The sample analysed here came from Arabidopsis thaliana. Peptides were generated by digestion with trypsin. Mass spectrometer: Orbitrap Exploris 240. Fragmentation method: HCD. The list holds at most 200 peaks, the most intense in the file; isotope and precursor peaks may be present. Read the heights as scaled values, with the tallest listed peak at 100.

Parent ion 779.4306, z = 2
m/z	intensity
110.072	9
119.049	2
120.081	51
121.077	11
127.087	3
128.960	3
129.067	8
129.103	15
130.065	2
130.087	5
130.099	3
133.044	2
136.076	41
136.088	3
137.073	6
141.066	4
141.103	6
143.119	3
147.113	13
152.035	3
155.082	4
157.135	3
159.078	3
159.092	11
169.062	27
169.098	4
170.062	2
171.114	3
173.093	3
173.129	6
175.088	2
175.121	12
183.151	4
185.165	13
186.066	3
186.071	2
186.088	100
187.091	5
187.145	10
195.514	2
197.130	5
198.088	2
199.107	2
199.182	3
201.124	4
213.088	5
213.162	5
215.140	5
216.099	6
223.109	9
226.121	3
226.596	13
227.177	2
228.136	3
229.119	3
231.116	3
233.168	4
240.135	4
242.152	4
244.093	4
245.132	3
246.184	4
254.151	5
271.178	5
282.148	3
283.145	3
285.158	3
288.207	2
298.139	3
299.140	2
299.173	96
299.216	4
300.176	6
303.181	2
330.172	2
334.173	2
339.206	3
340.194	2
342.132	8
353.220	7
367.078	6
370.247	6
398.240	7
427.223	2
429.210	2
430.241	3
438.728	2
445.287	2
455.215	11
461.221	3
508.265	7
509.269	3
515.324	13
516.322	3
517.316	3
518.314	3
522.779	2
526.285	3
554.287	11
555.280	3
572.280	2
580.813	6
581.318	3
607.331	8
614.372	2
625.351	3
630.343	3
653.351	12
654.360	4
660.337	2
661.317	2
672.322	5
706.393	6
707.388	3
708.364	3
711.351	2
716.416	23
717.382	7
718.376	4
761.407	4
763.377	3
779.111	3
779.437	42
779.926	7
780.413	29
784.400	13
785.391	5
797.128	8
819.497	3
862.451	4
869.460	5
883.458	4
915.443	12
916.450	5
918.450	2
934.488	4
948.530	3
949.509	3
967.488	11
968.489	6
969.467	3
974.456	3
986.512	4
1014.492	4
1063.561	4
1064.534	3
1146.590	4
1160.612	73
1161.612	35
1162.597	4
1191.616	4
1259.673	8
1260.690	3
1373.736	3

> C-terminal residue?
K (lysine).

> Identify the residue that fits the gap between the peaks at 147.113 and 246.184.
The spacing of 99.071 matches valine (V), whose residue mass is 99.068.

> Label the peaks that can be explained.
129.10 → y1-H2O+
130.09 → y1-NH3+
147.11 → y1+
169.06 → b2-NH3+
185.17 → internal LV-CO
186.09 → b2+
187.09 → b2+ M+1
197.13 → internal VP
213.09 → internal PD
213.16 → internal LV
231.12 → internal VM
242.15 → internal QL
246.18 → y2+
271.18 → a3+
282.15 → b3-NH3+
299.17 → b3+
300.18 → b3+ M+1
342.13 → internal PDE
370.25 → a4+
398.24 → b4+
455.22 → internal PDEI
508.27 → y4+
509.27 → y4+ M+1
554.29 → internal PDEIV
580.81 → y10++
581.32 → y10++ M+1
607.33 → y5+
630.34 → y11++
653.35 → internal PDEIVV
654.36 → internal PDEIVV M+1
706.39 → y6+
819.50 → y7+
934.49 → b9-NH3+
948.53 → y8+
1063.56 → y9+
1160.61 → y10+
1161.61 → y10+ M+1
1259.67 → y11+

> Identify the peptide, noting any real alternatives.
GQLVPDEIVVMMVK [0.99]

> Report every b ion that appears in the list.
b2, b3 and b4.